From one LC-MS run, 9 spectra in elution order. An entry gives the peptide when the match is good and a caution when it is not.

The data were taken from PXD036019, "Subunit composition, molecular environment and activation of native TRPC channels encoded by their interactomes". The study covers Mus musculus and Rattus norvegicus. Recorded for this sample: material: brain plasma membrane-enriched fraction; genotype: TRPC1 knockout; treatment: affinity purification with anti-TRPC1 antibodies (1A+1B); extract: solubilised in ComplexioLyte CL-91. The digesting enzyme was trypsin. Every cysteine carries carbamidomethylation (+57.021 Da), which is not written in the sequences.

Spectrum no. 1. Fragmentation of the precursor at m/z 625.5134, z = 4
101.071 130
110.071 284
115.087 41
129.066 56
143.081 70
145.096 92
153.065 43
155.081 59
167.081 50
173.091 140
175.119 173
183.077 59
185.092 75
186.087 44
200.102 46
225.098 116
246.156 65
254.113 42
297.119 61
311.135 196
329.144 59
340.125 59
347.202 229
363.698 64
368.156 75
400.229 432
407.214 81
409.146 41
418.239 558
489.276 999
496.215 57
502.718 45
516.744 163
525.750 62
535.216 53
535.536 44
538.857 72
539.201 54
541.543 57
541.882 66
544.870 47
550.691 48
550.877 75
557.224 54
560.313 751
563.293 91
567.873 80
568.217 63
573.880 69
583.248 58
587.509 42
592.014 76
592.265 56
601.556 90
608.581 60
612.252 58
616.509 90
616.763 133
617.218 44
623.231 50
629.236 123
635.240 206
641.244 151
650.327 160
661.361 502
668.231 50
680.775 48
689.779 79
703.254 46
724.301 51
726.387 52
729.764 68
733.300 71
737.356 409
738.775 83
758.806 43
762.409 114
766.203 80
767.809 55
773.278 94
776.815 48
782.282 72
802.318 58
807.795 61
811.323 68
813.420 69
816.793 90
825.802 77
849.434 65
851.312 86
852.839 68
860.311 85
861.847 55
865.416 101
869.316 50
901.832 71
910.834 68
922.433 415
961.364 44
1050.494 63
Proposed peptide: HSDS(+79.97)GSDSKHDATASSSTTAAATAR
Probability correct: 0.50
Next best: HSDSGS(+79.97)DSKHDATASSSTTAAATAR (0.30); HSDSGSDS(+79.97)KHDATASSSTTAAATAR (0.10); HS(+79.97)DSGSDSKHDATASSSTTAAATAR (0.05)
The site of the modification is ambiguous.
Protein: Protein bassoon (Bsn, O88737)
Location: 2644-2668
Protein's organism: Mus musculus
Observed mass: 2498.024 Da
Labelled peaks for the leading candidate: {"y_1": 175.119, "y_2": 246.156, "y_3": 347.202, "y_4": 418.239, "y_5": 489.276, "y_6": 560.313, "y_7": 661.361, "y_8": 762.409, "y_9": 849.434, "b_2": 225.098, "b_3": 340.125, "b_7": 766.203, "b_13^2": 703.254, "b_14^2": 738.775, "b_15^2": 782.282, "b_16^2": 825.802, "b_16^3": 550.877, "b_17^2": 869.316, "y_4-18": 400.229, "b_4-98": 409.146, "b_7-98": 668.231, "b_10-18^2": 550.691, "b_11-98^2": 568.217, "b_14-98^2": 689.779, "b_14-18^2": 729.764, "b_15-98^2": 733.300, "b_15-18^2": 773.278, "b_16-98^2": 776.815, "b_16-18^2": 816.793, "b_17-18^2": 860.311, "b_18-18^2": 910.834, "b_19-18^2": 961.364, "internal AA-28": 115.087, "internal AA": 143.081, "internal AT-28": 145.096, "internal AT-18": 155.081, "internal AT": 173.091, "H immonium": 110.071}

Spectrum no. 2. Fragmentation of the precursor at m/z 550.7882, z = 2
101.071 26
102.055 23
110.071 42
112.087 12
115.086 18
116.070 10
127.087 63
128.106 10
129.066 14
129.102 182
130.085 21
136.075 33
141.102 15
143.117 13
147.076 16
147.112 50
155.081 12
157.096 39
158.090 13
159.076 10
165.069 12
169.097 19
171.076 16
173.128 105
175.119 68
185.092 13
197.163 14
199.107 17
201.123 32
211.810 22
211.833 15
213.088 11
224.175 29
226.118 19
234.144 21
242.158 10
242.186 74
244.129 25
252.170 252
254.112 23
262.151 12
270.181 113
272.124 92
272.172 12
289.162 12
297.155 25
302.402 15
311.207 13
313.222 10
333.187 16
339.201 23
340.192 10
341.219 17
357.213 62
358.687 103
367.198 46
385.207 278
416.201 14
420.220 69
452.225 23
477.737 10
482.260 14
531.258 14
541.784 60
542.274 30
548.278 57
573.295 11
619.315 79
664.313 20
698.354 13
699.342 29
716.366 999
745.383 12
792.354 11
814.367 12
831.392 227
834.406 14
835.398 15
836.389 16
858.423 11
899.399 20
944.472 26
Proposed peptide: (+27.99)-KLDPAQSASR
Probability correct: 0.70
Next best: K(+27.99)LDPAQSASR (0.15)
The site of the modification is ambiguous.
Observed mass: 1099.562 Da
Labelled peaks for the leading candidate: {"y_1": 175.119, "y_2": 262.151, "y_3": 333.187, "y_4": 420.220, "y_5": 548.278, "y_6": 619.315, "y_7": 716.366, "y_7^2": 358.687, "y_8": 831.392, "y_8^2": 416.201, "y_9": 944.472, "b_1": 157.096, "b_2": 270.181, "b_3": 385.207, "b_4": 482.260, "y_1-17": 158.090, "y_7-18": 698.354, "y_7-17": 699.342, "y_8-17": 814.367, "b_2-18": 252.170, "b_3-18": 367.198, "a_1": 129.102, "a_2": 242.186, "a_3": 357.213, "parent-18^2": 541.784, "parent-17^2": 542.274, "internal PA-28": 141.102, "internal SA": 159.076, "internal PA": 169.097, "internal DP-28": 185.092, "internal DP": 213.088, "internal PAQ": 297.155, "Q immonium": 101.071, "R-17 immonium": 112.087}

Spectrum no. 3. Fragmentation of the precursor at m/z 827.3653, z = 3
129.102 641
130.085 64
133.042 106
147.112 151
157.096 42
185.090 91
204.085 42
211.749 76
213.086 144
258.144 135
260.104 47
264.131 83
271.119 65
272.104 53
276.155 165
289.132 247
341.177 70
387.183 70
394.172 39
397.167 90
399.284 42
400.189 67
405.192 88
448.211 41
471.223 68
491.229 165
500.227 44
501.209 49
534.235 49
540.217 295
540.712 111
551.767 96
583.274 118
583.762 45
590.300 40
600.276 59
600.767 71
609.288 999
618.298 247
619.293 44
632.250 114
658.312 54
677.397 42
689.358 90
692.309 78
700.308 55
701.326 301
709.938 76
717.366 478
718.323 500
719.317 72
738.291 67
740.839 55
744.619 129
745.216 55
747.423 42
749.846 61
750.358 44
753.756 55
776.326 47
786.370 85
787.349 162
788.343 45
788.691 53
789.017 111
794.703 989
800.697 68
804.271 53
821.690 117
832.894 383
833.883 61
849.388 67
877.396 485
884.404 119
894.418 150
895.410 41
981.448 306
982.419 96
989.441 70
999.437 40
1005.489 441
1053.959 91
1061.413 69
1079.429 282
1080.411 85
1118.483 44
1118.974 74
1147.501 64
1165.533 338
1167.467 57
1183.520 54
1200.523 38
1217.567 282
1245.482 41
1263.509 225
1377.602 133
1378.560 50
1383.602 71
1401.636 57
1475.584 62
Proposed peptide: RNEAFVCKPDPSPPS(+79.97)PSEEEK
Probability correct: 0.99
Next best: nothing close
Mods: phosphorylation on S15
Protein: Protein scribble homolog (Scrib, Q80U72)
Location: 492-512
Protein's organism: Mus musculus
Observed mass: 2479.074 Da
Residues the ladder does not order: R1-E3, P11-S12, P14-S15, P16-S17
Labelled peaks: {"y_1": 147.112, "y_2": 276.155, "y_3": 405.192, "y_4": 534.235, "y_6": 718.323, "y_9": 1079.429, "y_9^2": 540.217, "y_11": 1263.509, "y_11^2": 632.250, "y_12": 1378.560, "y_13": 1475.584, "y_13^2": 738.291, "b_3": 400.189, "b_4": 471.223, "b_5": 618.298, "b_6": 717.366, "b_7": 877.396, "b_8": 1005.489, "b_9^2": 551.767, "b_10": 1217.567, "b_10^2": 609.288, "b_12": 1401.636, "b_12^2": 701.326, "b_13^2": 749.846, "b_20^2": 1167.467, "y_1-18": 129.102, "y_1-17": 130.085, "y_2-18": 258.144, "y_3-18": 387.183, "y_6-18": 700.308, "y_7-98": 787.349, "y_7-98^2": 394.172, "y_8-98": 884.404, "y_9-98": 981.448, "y_9-18": 1061.413, "y_9-98^2": 491.229, "y_11-98": 1165.533, "y_11-18": 1245.482, "y_11-98^2": 583.274, "y_13-98": 1377.602, "b_5-18": 600.276, "b_10-17": 1200.523, "b_10-17^2": 600.767, "b_12-18": 1383.602, "b_12-18^2": 692.309, "b_13-18^2": 740.839, "b_15-98^2": 832.894, "b_18-98^2": 989.441, "b_19-98^2": 1053.959, "b_20-98^2": 1118.483, "a_5": 590.300, "a_7": 849.388, "parent-98^3": 794.703, "parent-17^3": 821.690, "internal PS-28": 157.096, "internal PS": 185.090, "internal PD": 213.086, "internal VC": 260.104, "internal CK": 289.132, "internal KPD": 341.177, "internal PDPS": 397.167, "internal CKPD": 501.209, "C(cam) immonium": 133.042, "y_9^2 iso1": 540.712, "b_5 iso1": 619.293, "y_6 iso1": 719.317, "b_13^2 iso1": 750.358, "y_7-98 iso1": 788.343, "b_20-98^2 iso1": 1118.974}

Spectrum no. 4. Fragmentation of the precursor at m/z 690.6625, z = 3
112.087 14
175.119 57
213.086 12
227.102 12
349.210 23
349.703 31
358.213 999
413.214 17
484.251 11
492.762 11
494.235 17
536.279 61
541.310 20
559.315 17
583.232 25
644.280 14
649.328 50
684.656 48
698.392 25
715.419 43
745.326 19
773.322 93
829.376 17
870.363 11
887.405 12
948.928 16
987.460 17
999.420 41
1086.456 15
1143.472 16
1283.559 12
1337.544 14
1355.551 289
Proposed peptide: (+27.99)-LRDACEPESGPDPSTVRR
Probability correct: 0.75
Next best: nothing close
Observed mass: 2068.966 Da
Labelled peaks: {"y_1": 175.119, "y_6": 715.419, "y_6^2": 358.213, "y_9^2": 492.762, "y_10^2": 536.279, "y_12^2": 649.328, "y_15^2": 829.376, "b_3": 413.214, "b_4": 484.251, "b_5": 644.280, "b_6": 773.322, "b_8": 999.420, "b_9": 1086.456, "b_10": 1143.472, "b_12": 1355.551, "y_6-17": 698.392, "y_6-18^2": 349.210, "y_6-17^2": 349.703, "b_12-18": 1337.544, "a_6": 745.326, "parent-18^3": 684.656, "internal PD": 213.086, "internal EP": 227.102, "internal PSTVR": 541.310, "internal PESGPD": 583.232, "R-17 immonium": 112.087}

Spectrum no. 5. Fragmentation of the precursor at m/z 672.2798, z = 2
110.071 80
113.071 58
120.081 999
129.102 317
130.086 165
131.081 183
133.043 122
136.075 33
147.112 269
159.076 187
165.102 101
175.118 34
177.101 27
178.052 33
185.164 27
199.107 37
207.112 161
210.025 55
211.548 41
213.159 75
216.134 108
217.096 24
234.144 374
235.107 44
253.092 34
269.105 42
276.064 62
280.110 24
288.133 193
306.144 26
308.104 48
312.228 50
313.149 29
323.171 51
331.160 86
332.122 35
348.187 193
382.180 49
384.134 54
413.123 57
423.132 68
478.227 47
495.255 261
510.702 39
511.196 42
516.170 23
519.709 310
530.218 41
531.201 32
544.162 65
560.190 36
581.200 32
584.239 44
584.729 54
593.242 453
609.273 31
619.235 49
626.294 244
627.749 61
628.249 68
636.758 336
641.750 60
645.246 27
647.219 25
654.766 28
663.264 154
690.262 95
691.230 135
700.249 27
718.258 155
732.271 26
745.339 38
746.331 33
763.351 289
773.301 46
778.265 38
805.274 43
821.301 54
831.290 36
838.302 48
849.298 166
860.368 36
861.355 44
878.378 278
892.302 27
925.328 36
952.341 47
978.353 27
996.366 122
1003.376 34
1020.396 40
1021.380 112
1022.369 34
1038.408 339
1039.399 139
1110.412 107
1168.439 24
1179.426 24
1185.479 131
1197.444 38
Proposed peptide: ASFCDHMFNSK
Probability correct: 0.99
Next best: nothing close
Mods: only the fixed ones
Observed mass: 1342.545 Da
Residues the ladder does not order: none
Labelled peaks: {"y_1": 147.112, "y_2": 234.144, "y_3": 348.187, "y_4": 495.255, "y_5": 626.294, "y_6": 763.351, "y_6^2": 382.180, "y_7": 878.378, "y_8": 1038.408, "y_8^2": 519.709, "y_9": 1185.479, "y_9^2": 593.242, "y_10^2": 636.758, "b_2": 159.076, "b_3": 306.144, "b_5": 581.200, "b_6": 718.258, "b_7": 849.298, "b_8": 996.366, "b_9": 1110.412, "b_10": 1197.444, "y_1-18": 129.102, "y_1-17": 130.086, "y_2-18": 216.134, "y_3-17": 331.160, "y_4-17": 478.227, "y_5-17": 609.273, "y_6-18": 745.339, "y_6-17": 746.331, "y_7-18": 860.368, "y_7-17": 861.355, "y_8-18": 1020.396, "y_8-17": 1021.380, "y_8-18^2": 510.702, "y_8-17^2": 511.196, "y_9-18^2": 584.239, "y_9-17^2": 584.729, "y_10-18^2": 627.749, "y_10-17^2": 628.249, "b_3-18": 288.133, "b_6-18": 700.249, "b_7-18": 831.290, "b_8-18": 978.353, "b_10-18": 1179.426, "a_2": 131.081, "a_6": 690.262, "a_7": 821.301, "internal SF-28": 207.112, "internal SF-18": 217.096, "internal SF": 235.107, "internal DH": 253.092, "internal HM": 269.105, "internal CD": 276.064, "internal FC-28": 280.110, "internal FC": 308.104, "internal DHM": 384.134, "internal CDH": 413.123, "internal FCD": 423.132, "internal HMFN": 530.218, "internal DHMF": 531.201, "internal CDHM": 544.162, "internal FCDH": 560.190, "H immonium": 110.071, "F immonium": 120.081, "C(cam) immonium": 133.043, "y_8-17 iso1": 1022.369, "y_8 iso1": 1039.399}

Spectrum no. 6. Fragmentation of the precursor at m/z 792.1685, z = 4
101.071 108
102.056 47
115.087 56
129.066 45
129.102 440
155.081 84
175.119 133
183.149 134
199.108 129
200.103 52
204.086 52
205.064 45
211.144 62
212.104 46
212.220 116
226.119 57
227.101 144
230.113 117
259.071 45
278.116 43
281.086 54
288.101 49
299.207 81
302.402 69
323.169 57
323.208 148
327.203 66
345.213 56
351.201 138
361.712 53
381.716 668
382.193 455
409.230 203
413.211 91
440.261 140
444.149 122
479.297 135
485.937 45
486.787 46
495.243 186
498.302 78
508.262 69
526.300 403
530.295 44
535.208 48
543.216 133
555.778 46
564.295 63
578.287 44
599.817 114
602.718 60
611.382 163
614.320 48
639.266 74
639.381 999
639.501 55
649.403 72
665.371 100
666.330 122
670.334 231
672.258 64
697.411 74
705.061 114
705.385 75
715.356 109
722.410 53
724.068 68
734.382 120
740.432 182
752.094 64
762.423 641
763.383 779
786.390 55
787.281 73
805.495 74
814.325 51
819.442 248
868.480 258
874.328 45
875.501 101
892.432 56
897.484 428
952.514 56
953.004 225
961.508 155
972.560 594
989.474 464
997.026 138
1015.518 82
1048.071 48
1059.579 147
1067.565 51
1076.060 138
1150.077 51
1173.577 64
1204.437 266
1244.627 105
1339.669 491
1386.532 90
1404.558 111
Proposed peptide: (+27.99)-RDILITQM(+15.99)GTAQGVGLKPGPVPEPGAEPHR
Probability correct: 0.50
Next best: nothing close
Observed mass: 3164.645 Da
Labelled peaks: {"y_1": 175.119, "y_3": 409.230, "y_6": 666.330, "y_7": 763.383, "y_7^2": 382.193, "y_8": 892.432, "y_9": 989.474, "y_9^2": 495.243, "y_13": 1339.669, "y_13^2": 670.334, "y_14^2": 734.382, "y_16^2": 819.442, "y_18^2": 897.484, "y_19^2": 961.508, "y_20^2": 997.026, "y_22^2": 1076.060, "b_3": 413.211, "b_4": 526.300, "b_5": 639.381, "b_6": 740.432, "b_7": 868.480, "b_8": 1015.518, "b_8^2": 508.262, "b_10": 1173.577, "b_11": 1244.627, "b_13^2": 715.356, "y_19-18^2": 952.514, "y_19-17^2": 953.004, "y_22-17^2": 1067.565, "b_6-18": 722.410, "b_6-18^2": 361.712, "b_10-18^2": 578.287, "a_4": 498.302, "a_5": 611.382, "internal GA": 129.066, "internal PG": 155.081, "internal PE-28": 199.108, "internal AQ": 200.103, "internal M(+15.99)G": 205.064, "internal TQ-18": 212.104, "internal PGA": 226.119, "internal PE": 227.101, "internal TQ": 230.113, "internal GLK": 299.207, "internal GVGL": 327.203, "internal PGPV": 351.201, "Q immonium": 101.071, "E immonium": 102.056}

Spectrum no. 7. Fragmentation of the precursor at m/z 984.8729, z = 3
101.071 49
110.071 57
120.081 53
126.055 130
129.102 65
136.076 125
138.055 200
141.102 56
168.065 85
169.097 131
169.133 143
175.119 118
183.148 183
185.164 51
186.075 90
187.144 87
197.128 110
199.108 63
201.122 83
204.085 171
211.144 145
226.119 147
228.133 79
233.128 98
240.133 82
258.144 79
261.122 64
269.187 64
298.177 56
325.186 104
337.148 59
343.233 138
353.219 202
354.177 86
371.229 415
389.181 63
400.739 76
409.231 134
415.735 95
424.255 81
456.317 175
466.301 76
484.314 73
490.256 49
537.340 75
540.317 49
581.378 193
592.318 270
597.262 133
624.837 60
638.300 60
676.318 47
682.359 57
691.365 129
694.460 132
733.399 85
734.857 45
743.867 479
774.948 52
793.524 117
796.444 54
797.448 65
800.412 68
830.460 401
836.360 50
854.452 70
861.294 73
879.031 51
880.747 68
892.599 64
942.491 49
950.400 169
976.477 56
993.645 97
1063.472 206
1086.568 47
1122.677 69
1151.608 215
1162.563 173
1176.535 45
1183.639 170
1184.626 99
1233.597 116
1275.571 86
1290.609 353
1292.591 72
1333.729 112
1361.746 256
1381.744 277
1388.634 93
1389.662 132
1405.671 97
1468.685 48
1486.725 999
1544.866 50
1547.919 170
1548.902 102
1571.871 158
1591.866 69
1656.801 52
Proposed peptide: (+27.99)-RLLEGSLGEPAPLPLPTPQQPPAGVPHR
Probability correct: 0.25
Next best: RLLEGS(+27.99)LGEPAPLPLPTPQQPPAGVPHR (0.20)
The site of the modification is ambiguous.
Observed mass: 2951.597 Da
Labelled peaks for the leading candidate: {"y_1": 175.119, "y_3": 409.231, "y_7": 733.399, "y_8": 830.460, "y_8^2": 415.735, "y_10": 1086.568, "y_11": 1183.639, "y_11^2": 592.318, "y_13": 1381.744, "y_13^2": 691.365, "y_15": 1591.866, "y_15^2": 796.444, "b_2": 298.177, "b_4": 540.317, "b_7": 797.448, "b_8": 854.452, "b_11": 1151.608, "b_12^2": 624.837, "b_13": 1361.746, "b_15": 1571.871, "y_13-18^2": 682.359, "b_3-18^2": 197.128, "a_13": 1333.729, "internal PAG": 226.119, "internal AGV": 228.133, "internal GSL-18": 240.133, "internal GSL": 258.144, "internal PAGV": 325.186, "internal PQQ": 354.177, "Q immonium": 101.071, "H immonium": 110.071, "y_11 iso1": 1184.626}

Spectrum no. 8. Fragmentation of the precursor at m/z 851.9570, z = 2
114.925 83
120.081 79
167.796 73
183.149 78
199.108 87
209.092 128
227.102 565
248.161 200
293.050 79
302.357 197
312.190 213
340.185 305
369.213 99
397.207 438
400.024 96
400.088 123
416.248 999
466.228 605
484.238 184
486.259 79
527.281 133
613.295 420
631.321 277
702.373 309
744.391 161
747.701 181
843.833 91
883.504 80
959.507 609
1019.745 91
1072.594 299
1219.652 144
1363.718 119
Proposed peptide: (+27.99)-TPIGSFLGSLASQPATK
Probability correct: 0.90
Next best: nothing close
Mods: formylation on the N-terminus
Observed mass: 1701.899 Da
Residues the ladder does not order: T1-P2, F6-L7, G8-L10, A11-Q13, P14-A15, T16-K17
Labelled peaks: {"y_2": 248.161, "y_4": 416.248, "y_7": 702.373, "y_10": 959.507, "y_12": 1219.652, "y_14": 1363.718, "b_2": 227.102, "b_3": 340.185, "b_4": 397.207, "b_5": 484.238, "b_7": 744.391, "y_5-17": 527.281, "b_2-18": 209.092, "b_5-18": 466.228, "b_6-18": 613.295, "a_2": 199.108, "a_3": 312.190, "a_4": 369.213, "F immonium": 120.081}

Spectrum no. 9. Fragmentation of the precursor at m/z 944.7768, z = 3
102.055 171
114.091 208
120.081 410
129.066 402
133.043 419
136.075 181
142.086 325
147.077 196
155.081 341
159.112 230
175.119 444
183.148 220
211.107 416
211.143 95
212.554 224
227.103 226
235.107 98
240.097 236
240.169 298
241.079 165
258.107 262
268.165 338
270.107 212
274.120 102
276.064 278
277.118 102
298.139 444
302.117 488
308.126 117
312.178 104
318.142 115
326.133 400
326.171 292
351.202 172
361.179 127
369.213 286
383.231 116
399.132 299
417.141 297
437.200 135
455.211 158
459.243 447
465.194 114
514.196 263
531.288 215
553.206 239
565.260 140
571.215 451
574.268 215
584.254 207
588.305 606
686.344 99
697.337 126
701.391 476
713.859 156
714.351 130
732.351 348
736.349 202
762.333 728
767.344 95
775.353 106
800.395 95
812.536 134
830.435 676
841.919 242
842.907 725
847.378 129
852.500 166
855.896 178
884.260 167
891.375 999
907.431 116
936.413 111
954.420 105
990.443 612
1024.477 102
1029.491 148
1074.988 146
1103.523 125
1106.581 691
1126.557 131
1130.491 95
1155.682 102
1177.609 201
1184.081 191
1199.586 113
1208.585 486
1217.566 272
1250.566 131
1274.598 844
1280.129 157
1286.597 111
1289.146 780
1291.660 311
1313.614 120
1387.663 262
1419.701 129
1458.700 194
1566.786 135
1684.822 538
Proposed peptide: (+27.99)-ICDPGLTSFEPEALGNLVEGMDFHR
Probability correct: 0.90
Next best: nothing close
Mods: formylation on the N-terminus
Observed mass: 2831.309 Da
Residues the ladder does not order: S8-F9, P11-E12, G20-M21
Labelled peaks: {"y_1": 175.119, "y_2": 312.178, "y_3": 459.243, "y_4": 574.268, "y_6": 762.333, "y_7": 891.375, "y_8": 990.443, "y_9": 1103.523, "y_10": 1217.566, "y_11": 1274.598, "y_12": 1387.663, "y_13": 1458.700, "y_15": 1684.822, "y_15^2": 842.907, "y_16^2": 907.431, "y_18^2": 1024.477, "y_19^2": 1074.988, "y_22^2": 1208.585, "b_1": 142.086, "b_2": 302.117, "b_3": 417.141, "b_4": 514.196, "b_5": 571.215, "b_3-18": 399.132, "b_5-18": 553.206, "b_7-18": 767.344, "b_10-18": 1130.491, "a_1": 114.091, "a_2": 274.120, "internal PG": 155.081, "internal EP": 227.103, "internal SF": 235.107, "internal PGL": 268.165, "internal DPG": 270.107, "internal CD": 276.064, "internal FE": 277.118, "internal PEA": 298.139, "internal PGLT": 369.213, "internal TSFE": 465.194, "E immonium": 102.055, "F immonium": 120.081, "C(cam) immonium": 133.043}